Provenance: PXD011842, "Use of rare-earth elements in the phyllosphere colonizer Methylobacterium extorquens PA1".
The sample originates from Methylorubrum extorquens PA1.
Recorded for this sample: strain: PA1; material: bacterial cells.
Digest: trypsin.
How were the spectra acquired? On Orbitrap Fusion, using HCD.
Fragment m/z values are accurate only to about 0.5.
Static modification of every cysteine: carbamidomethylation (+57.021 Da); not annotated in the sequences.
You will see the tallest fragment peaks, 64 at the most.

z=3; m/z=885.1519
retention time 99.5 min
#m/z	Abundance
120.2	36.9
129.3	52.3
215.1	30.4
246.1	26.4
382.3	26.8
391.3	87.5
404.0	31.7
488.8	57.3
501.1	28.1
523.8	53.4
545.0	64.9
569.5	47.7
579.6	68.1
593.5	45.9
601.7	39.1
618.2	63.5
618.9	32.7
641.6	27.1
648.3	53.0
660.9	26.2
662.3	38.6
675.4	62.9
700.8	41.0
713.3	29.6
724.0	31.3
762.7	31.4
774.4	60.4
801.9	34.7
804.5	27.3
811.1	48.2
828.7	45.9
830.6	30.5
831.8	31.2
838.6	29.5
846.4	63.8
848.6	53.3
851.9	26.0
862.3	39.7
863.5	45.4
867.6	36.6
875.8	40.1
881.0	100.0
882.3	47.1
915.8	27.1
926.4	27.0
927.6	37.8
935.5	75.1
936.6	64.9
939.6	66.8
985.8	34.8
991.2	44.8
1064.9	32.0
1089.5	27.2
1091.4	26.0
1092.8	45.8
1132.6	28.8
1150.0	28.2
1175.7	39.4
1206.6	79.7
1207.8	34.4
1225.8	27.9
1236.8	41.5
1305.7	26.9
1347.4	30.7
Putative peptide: none found
Precursor neutral mass: 2652.434 Da